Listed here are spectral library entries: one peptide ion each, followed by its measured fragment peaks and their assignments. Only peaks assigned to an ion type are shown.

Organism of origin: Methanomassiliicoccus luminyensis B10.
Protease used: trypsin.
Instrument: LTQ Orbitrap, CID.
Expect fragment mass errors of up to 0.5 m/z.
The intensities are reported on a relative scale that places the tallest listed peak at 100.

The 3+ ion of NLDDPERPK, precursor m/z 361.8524
<peaks>
> m=200.16 h=14 [a2]
> m=228.08 h=10 [b2]
> m=313.71 h=35 [y5(2+)]
> m=326.20 h=3 [b3-17]
> m=371.48 h=11 [y6(2+)]
> m=428.83 h=100 [y7(2+)]
> m=458.31 h=5 [b4]
> m=485.45 h=8 [y8(2+)]
> m=538.29 h=3 [b5-17]
</peaks>
Chance of being right: 95%

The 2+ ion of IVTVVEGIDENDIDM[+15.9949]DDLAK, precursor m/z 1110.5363
<peaks>
> m=623.30 h=10 [b6-18]
> m=641.41 h=9 [b6]
> m=680.44 h=7 [b7-18]
> m=698.44 h=8 [b7]
> m=708.43 h=7 [y6]
> m=793.32 h=31 [b8-18]
> m=794.42 h=17 [b8-18 M+1]
> m=811.36 h=43 [b8]
> m=823.26 h=100 [y7]
> m=824.43 h=32 [y7 M+1]
> m=926.51 h=8 [b9]
> m=936.45 h=19 [y8]
> m=954.16 h=10 [y17(2+)]
> m=1037.38 h=10 [b10-18]
> m=1051.45 h=21 [y9]
> m=1165.56 h=38 [y10]
> m=1166.44 h=17 [y10 M+1]
> m=1169.63 h=15 [b11]
> m=1284.51 h=14 [b12]
> m=1294.57 h=31 [y11]
> m=1295.51 h=11 [y11 M+1]
> m=1391.57 h=12 [y12-18]
> m=1397.53 h=46 [b13]
> m=1398.62 h=18 [b13 M+1]
> m=1409.55 h=96 [y12]
> m=1410.62 h=51 [y12 M+1]
> m=1522.51 h=13 [y13]
> m=1523.70 h=10 [y13 M+1]
> m=1579.61 h=57 [y14]
> m=1580.42 h=37 [y14 M+1]
> m=1659.66 h=15 [b15]
> m=1691.49 h=6 [y15-17]
> m=1708.67 h=16 [y15]
> m=1774.67 h=12 [b16]
> m=1775.76 h=10 [b16 M+1]
</peaks>
Chance of being right: 99%